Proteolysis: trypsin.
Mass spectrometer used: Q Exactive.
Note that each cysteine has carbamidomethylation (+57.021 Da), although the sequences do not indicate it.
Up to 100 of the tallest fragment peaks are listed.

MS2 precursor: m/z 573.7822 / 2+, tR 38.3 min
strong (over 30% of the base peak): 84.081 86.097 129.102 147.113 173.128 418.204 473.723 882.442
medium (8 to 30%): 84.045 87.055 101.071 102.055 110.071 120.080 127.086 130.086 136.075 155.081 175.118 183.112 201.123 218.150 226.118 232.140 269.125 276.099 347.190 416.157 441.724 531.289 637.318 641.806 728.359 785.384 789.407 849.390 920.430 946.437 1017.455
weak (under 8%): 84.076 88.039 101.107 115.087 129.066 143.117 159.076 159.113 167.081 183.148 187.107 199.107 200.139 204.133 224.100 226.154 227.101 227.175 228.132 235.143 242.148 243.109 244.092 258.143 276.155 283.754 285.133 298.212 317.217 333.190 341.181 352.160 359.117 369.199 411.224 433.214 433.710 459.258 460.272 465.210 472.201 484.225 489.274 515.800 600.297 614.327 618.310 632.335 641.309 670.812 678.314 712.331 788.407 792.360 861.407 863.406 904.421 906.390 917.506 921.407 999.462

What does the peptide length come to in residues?
Peptide length = 11 residues.

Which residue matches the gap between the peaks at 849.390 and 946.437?
The distance between the peaks is 97.047, which fits the residue mass of proline (P), 97.053.

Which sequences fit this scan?
1) SIPGNM(+15.99)IGEGR [0.99]

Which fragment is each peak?
84.05: imm. E-H2O, 86.10: imm. L/I, 87.06: imm. N, 102.06: imm. E, 173.13: a2, 175.12: y1, 183.11: b2-H2O, 201.12: b2, 232.14: y2, 244.09: int. GEG, 269.13: int. PGN, 416.16: int. PGNM(+15.99), 418.20: y4, 441.72: y9-CH4SO(2+), 465.21: y9-NH3(2+), 473.72: y9(2+), 531.29: y5, 614.33: y6-CH4SO, 712.33: b7-NH3, 785.38: y8-CH4SO, 792.36: y7, 849.39: y8, 882.44: y9-CH4SO, 946.44: y9